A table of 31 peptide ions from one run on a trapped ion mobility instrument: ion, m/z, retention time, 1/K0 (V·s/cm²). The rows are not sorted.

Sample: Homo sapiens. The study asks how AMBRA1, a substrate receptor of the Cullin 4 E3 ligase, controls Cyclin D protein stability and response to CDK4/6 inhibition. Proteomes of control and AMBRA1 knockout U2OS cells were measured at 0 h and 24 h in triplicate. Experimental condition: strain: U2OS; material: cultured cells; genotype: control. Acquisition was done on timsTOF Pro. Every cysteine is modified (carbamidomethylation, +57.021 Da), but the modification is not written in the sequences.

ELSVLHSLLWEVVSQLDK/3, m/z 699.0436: 43.2 min, 1/K0 0.936
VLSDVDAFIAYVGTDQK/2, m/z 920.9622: 29.4 min, 1/K0 1.233
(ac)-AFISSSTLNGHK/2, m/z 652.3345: 21.9 min, 1/K0 0.969
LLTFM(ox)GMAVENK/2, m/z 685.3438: 21.3 min, 1/K0 1.003
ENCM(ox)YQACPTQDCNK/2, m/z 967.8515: 6.2 min, 1/K0 1.107
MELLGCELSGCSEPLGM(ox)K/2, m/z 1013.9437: 23.5 min, 1/K0 1.171
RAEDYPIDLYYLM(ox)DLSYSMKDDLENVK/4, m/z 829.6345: 33.2 min, 1/K0 1.048
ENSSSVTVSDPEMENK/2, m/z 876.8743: 10.6 min, 1/K0 1.066
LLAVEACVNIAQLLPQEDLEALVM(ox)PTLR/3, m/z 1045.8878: 41.3 min, 1/K0 1.078
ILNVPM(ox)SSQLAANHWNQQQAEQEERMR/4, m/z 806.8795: 30.1 min, 1/K0 1.039
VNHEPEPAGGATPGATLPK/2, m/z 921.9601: 11.8 min, 1/K0 1.131
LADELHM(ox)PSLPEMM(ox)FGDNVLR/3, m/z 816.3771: 26.8 min, 1/K0 0.963
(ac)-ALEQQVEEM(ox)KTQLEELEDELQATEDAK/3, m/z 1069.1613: 37.5 min, 1/K0 1.099
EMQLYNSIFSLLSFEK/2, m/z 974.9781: 40.0 min, 1/K0 1.171
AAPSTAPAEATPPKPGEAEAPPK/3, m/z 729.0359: 11.5 min, 1/K0 0.943
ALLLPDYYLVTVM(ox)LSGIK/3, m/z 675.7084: 38.3 min, 1/K0 0.956
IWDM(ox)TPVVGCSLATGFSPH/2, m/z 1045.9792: 26.5 min, 1/K0 1.190
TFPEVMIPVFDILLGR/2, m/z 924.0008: 46.1 min, 1/K0 1.127
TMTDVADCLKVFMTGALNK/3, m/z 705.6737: 25.9 min, 1/K0 0.888
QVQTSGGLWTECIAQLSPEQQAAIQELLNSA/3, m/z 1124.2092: 40.8 min, 1/K0 1.122
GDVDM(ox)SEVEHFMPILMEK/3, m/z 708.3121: 27.8 min, 1/K0 0.889
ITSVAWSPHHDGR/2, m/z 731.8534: 9.5 min, 1/K0 1.026
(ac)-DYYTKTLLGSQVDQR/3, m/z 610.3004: 16.6 min, 1/K0 0.900
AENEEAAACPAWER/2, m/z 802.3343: 12.0 min, 1/K0 1.033
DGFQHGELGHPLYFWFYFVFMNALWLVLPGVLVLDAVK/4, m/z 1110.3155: 47.4 min, 1/K0 1.087
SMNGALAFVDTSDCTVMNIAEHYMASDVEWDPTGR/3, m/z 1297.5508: 40.2 min, 1/K0 1.190
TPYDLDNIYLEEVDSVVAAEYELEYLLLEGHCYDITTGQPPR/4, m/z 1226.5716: 46.9 min, 1/K0 1.264
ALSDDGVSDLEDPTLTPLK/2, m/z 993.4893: 23.9 min, 1/K0 1.181
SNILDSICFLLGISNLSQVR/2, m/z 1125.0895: 45.1 min, 1/K0 1.238
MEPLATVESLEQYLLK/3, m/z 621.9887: 39.7 min, 1/K0 0.934
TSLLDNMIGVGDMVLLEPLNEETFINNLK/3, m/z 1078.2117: 45.5 min, 1/K0 1.086